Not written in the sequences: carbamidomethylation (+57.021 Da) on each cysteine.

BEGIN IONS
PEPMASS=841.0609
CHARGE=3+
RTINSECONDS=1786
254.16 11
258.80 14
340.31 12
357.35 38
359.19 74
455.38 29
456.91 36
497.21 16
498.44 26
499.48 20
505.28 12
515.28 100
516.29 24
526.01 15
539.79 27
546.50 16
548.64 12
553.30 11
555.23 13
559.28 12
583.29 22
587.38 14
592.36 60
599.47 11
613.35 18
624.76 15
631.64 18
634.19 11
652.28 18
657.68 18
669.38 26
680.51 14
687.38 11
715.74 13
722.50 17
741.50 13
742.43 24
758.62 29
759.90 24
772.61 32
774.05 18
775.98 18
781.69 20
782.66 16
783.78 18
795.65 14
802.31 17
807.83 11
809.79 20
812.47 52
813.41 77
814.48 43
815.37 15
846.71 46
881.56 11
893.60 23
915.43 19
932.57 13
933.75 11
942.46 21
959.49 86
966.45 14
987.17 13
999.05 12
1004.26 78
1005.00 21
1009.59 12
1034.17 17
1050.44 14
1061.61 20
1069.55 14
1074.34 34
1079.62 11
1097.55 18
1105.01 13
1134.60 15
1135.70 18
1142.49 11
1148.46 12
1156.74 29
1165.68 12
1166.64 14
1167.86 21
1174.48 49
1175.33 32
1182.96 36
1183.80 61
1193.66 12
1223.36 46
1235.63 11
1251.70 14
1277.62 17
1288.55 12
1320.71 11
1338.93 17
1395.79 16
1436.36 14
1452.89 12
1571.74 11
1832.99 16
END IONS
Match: RPFWQDEHIEGGHSNTDRPSR, near certain
Calculated monoisotopic mass: 2520.1643 Da; Precursor mass error: -1.4 ppm; Matched intensity: 39%; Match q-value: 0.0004; Species: Sus scrofa
Explained peaks: 359.19 y(3)+; 515.28 y(4)+; 932.57 y(8)+; 1069.55 y(9)+; 592.36 y(11)++; 846.71 y(15)++; 1134.60 y(19)++; 1182.96 y(20)++; 254.16 b(2)+; 587.38 b(4)+; 959.49 b(7)+; 1395.79 b(11)+; 795.65 b(13)++; 1004.26 b(17)++; 1174.48 b(20)++; 497.21 y(4)-H2O+; 613.35 y(5)-NH3+; 915.43 y(8)-NH3+; 812.47 b(6)-H2O+; 813.41 b(6)-NH3+; 942.46 b(7)-NH3+; 1571.74 b(13)-H2O+; 516.29 y(4)+ 13C; 814.48 b(6)-NH3+ 13C

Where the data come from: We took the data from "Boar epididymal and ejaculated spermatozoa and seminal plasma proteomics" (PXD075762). The sample was obtained from Sus scrofa domesticus. Sample details: strain: Pietrain; material: epididymal spermatozoa; health: mature fertile; fraction: gel band 19; extract: SDS extraction, SDS-PAGE in-gel tryptic digest. Digestion was done with trypsin. Which instrument and fragmentation? LTQ Orbitrap Velos and CID. Fragment tolerance: 0.5 m/z.